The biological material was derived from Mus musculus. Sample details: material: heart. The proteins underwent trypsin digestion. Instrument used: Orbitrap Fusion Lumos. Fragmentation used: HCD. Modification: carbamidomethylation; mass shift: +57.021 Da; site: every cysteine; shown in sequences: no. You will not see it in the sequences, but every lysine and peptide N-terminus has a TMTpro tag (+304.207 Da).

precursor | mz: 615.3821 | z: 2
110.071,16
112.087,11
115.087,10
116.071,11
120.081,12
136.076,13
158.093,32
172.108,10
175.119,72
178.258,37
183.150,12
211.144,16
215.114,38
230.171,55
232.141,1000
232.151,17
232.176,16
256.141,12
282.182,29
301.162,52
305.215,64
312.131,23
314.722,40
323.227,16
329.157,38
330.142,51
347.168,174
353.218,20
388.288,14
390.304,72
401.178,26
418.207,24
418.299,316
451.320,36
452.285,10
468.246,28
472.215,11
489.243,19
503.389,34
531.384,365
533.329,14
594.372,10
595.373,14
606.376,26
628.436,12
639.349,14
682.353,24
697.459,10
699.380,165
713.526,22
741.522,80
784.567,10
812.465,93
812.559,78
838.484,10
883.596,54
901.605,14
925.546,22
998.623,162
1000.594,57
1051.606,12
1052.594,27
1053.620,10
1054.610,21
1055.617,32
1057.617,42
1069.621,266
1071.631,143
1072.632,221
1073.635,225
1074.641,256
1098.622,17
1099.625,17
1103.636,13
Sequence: LLPLAAN[+0.9840]GR
Reliability: 99%
Mods: deamidation on N7
Formula: C49[13C]7H97N13[15N]2O15
Calculated mass: 1228.7464 Da
Precursor error: +2.6 ppm
Bonds covered: 8 of 8
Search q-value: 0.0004
Protein match: UPF0598 protein C8orf82 homolog (Q8VE95)
Position in protein: 147-155
Neutral mass: 1228.750 Da
What each peak is: {"y2": 232.141, "b2": 531.384, "b1": 418.299, "y3": 347.168, "y7": 699.380, "b7": 998.623, "y8": 812.465, "b4": 741.522, "b5": 812.559, "y1": 175.119, "a1": 390.304, "cleaved tag": 305.215, "b6": 883.596, "y3-NH3": 330.142, "y2-NH3": 215.114, "y3-H2O": 329.157, "a2": 503.389, "y1-NH3": 158.093, "internal PLA": 282.182, "internal PLAAN[+0.9840]": 468.246, "p-H2O²⁺": 606.376, "y4-NH3": 401.178, "y7-NH3": 682.353, "y4": 418.207, "a4": 713.526, "internal PLAA": 353.218, "y5": 489.243, "internal LP": 211.144, "internal LP-CO": 183.150, "b3": 628.436, "y5-NH3": 472.215, "immonium R-NH3": 112.087, "a5": 784.567}